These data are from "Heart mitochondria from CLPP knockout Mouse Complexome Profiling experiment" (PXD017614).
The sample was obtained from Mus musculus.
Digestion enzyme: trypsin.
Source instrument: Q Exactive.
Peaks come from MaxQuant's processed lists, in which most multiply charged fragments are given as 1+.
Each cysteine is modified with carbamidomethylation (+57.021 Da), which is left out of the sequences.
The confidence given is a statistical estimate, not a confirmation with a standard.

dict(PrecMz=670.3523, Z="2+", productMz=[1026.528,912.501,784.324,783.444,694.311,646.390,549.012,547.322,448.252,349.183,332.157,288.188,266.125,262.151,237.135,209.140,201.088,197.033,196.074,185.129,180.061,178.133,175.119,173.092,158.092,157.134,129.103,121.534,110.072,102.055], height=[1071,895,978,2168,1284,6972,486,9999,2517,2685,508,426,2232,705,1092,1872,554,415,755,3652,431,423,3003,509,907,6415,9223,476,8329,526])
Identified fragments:
- 175.119: y1 +R
- 262.151: y2 +S
- 349.183: y3 +S
- 448.252: y4 +V
- 547.322: y5 +V
- 646.390: y6 +V
- 783.444: y7 +H
- 1026.528: y10 +DGA
- 185.129: b2 +LA
- 694.311: b7
- 158.092: y1-NH3
- 332.157: y3-NH3
- 157.134: a2
- 173.092: int. AE-CO
- 201.088: int. AE
- 209.140: int. HV-CO
- 237.135: int. HV
- 266.125: int. GAH
- 102.055: imm(E)
- 110.072: imm(H)
Proposed peptides: {"LAEDGAHVVVSSR": 0.99}
Calculated monoisotopic mass: 1338.6892 Da; Precursor mass error: +0.6 ppm; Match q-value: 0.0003; From protein: Dehydrogenase/reductase SDR family member 4 (Dhrs4, Q99LB2); Protein's organism: Mus musculus; Order not fixed by the main ion series: L1-A2, D4-A6